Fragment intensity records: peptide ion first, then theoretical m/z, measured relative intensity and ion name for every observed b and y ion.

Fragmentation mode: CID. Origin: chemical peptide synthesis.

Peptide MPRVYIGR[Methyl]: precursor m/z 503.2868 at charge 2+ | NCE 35
| 874.526 | 3 | (y_7)
| 817.439 | 84 | (b_7)
| 777.473 | 8 | (y_6)
| 760.417 | 56 | (b_6)
| 647.333 | 19 | (b_5)
| 621.372 | 100 | (y_5)
| 522.303 | 58 | (y_4)
| 484.270 | 12 | (b_4)
| 437.767 | 48 | (y_7(2+))
| 409.223 | 4 | (b_7(2+))
| 389.240 | 93 | (y_6(2+))
| 385.202 | 23 | (b_3)
| 380.712 | 29 | (b_6(2+))
| 359.240 | 20 | (y_3)
| 324.170 | 4 | (b_5(2+))
| 311.190 | 1 | (y_5(2+))
| 246.156 | 13 | (y_2)
| 242.639 | 3 | (b_4(2+))
| 229.101 | 6 | (b_2)
| 189.135 | 33 | (y_1)

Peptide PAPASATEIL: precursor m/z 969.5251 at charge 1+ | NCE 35
| 872.472 | 2 | (y_9)
| 838.430 | 100 | (b_9)
| 801.435 | 50 | (y_8)
| 725.346 | 42 | (b_8)
| 596.304 | 6 | (b_7)
| 495.256 | 6 | (b_6)
| 424.219 | 2 | (b_5)
| 337.187 | 3 | (b_4)

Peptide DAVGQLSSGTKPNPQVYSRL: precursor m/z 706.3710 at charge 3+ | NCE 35
| 1255.628 | 4 | (b_13)
| 1073.574 | 6 | (y_9)
| 1044.532 | 12 | (b_11)
| 993.506 | 4 | (b_19(2+))
| 966.021 | 10 | (y_18(2+))
| 916.437 | 100 | (b_10)
| 915.455 | 2 | (b_18(2+))
| 887.976 | 18 | (y_16(2+))
| 871.939 | 2 | (b_17(2+))
| 862.478 | 10 | (y_7)
| 823.947 | 60 | (y_15(2+))
| 815.389 | 8 | (b_9)
| 790.407 | 9 | (b_16(2+))
| 767.405 | 97 | (y_14(2+))
| 765.425 | 2 | (y_6)
| 758.368 | 12 | (b_8)
| 740.873 | 11 | (b_15(2+))
| 723.889 | 39 | (y_13(2+))
| 680.373 | 41 | (y_12(2+))
| 676.844 | 3 | (b_14(2+))
| 671.336 | 10 | (b_7)
| 651.862 | 7 | (y_11(2+))
| 637.367 | 9 | (y_5)
| 628.318 | 3 | (b_13(2+))
| 601.338 | 11 | (y_10(2+))
| 584.304 | 18 | (b_6)
| 538.298 | 14 | (y_4)
| 537.291 | 33 | (y_9(2+))
| 522.770 | 1 | (b_11(2+))
| 471.220 | 6 | (b_5)
| 431.743 | 13 | (y_7(2+))
| 375.235 | 2 | (y_3)
| 343.161 | 3 | (b_4)
| 286.140 | 7 | (b_3)

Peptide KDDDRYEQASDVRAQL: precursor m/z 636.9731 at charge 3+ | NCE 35
| 987.522 | 5 | (y_9)
| 922.390 | 6 | (b_7)
| 890.908 | 100 | (y_15(2+))
| 889.409 | 6 | (b_15(2+))
| 859.463 | 12 | (y_8)
| 833.395 | 26 | (y_14(2+))
| 825.379 | 3 | (b_14(2+))
| 789.861 | 9 | (b_13(2+))
| 788.426 | 22 | (y_7)
| 775.882 | 26 | (y_13(2+))
| 718.368 | 16 | (y_12(2+))
| 711.810 | 1 | (b_12(2+))
| 701.394 | 10 | (y_6)
| 662.276 | 28 | (b_11(2+))
| 604.763 | 8 | (b_10(2+))
| 586.367 | 58 | (y_5)
| 561.247 | 10 | (b_9(2+))
| 525.728 | 6 | (b_8(2+))
| 487.299 | 4 | (y_4)
| 474.183 | 4 | (b_4)
| 461.699 | 6 | (b_7(2+))
| 359.156 | 2 | (b_3)

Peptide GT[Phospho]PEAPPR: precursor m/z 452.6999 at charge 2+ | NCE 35
| 666.357 | 9 | (y_6)
| 633.228 | 1 | (b_6)
| 569.304 | 2 | (y_5)
| 536.175 | 8 | (b_5)
| 465.138 | 5 | (b_4)
| 440.262 | 12 | (y_4)
| 424.189 | 4 | (y_7(2+))
| 369.224 | 32 | (y_3)
| 333.682 | 100 | (y_6(2+))
| 272.172 | 1 | (y_2)
| 239.043 | 3 | (b_2)
| 175.119 | 2 | (y_1)

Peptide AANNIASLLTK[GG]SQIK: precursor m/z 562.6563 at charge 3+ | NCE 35
| 1202.710 | 1 | (y_10)
| 931.557 | 3 | (y_7)
| 868.489 | 2 | (b_9)
| 818.473 | 12 | (y_6)
| 807.962 | 13 | (y_14(2+))
| 772.444 | 100 | (y_13(2+))
| 770.428 | 5 | (b_14(2+))
| 755.405 | 7 | (b_8)
| 717.425 | 6 | (y_5)
| 715.422 | 26 | (y_12(2+))
| 713.886 | 2 | (b_13(2+))
| 658.401 | 24 | (y_11(2+))
| 649.857 | 5 | (b_12(2+))
| 642.321 | 2 | (b_7)
| 606.341 | 3 | (b_11(2+))
| 601.859 | 65 | (y_10(2+))
| 555.289 | 2 | (b_6)
| 522.824 | 5 | (y_8(2+))
| 484.251 | 17 | (b_5)
| 475.287 | 14 | (y_4)
| 466.282 | 12 | (y_7(2+))
| 409.740 | 11 | (y_6(2+))
| 388.255 | 3 | (y_3)
| 371.167 | 4 | (b_4)
| 359.216 | 4 | (y_5(2+))
| 260.197 | 4 | (y_2)
| 257.124 | 2 | (b_3)